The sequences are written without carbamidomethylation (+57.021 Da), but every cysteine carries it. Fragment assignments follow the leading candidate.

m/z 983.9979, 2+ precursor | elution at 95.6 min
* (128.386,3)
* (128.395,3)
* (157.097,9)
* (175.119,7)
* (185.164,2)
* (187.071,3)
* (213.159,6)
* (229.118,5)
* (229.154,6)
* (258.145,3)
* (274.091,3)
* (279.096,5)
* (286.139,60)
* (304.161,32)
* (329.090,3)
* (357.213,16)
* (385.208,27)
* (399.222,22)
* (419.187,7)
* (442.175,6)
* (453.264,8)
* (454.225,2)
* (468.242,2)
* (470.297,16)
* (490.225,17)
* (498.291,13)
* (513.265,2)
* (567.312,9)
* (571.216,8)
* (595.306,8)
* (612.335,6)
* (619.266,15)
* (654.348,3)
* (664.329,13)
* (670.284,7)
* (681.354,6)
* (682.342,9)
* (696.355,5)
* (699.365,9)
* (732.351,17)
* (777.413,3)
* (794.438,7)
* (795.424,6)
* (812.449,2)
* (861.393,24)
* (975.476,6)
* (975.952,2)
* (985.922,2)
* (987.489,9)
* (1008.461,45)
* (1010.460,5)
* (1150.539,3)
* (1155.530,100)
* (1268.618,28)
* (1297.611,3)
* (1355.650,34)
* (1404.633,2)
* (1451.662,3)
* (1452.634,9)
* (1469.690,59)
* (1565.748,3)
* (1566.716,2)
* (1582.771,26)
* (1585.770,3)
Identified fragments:
175.119: y1+ +R
304.161: y2+ +E
419.187: y3+ +D
490.225: y4+ +A
619.266: y5+ +E
732.351: y6+ +L
861.393: y7+ +E
1008.461: y8+ +F
1155.530: y9+ +F
1268.618: y10+ +I
1355.650: y11+ +S
1469.690: y12+ +N
1582.771: y13+ +L
157.097: b2+ +VG
286.139: b3+ +E
385.208: b4+ +V
498.291: b5+ +L
612.335: b6+ +N
699.365: b7+ +S
812.449: b8+ +I
1565.748: y13-NH3+
595.306: b6-NH3+
681.354: b7-H2O+
682.342: b7-NH3+
794.438: b8-H2O+
795.424: b8-NH3+
258.145: a3+
357.213: a4+
470.297: a5+
975.476: prec-NH3++
185.164: int VL-CO
187.071: int GE
213.159: int VL
229.118: int EV
399.222: int GEVL
Peptide: VGEVLNSIFFELEADER [0.99]
Formula: C88H135N21O30
Calculated monoisotopic mass: 1965.9684 Da
Precursor error: +6.5 ppm
Bonds covered: 15 of 16
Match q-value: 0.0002
Taxon: Homo sapiens
Residues whose order the peaks leave open: V1-G2

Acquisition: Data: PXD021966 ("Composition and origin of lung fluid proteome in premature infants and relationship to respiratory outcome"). Taxon: Homo sapiens. Sample details: material: tracheal aspirate; clinical group: intubated premature infant with lung injury. Digestion: trypsin. Acquired on Q Exactive with HCD.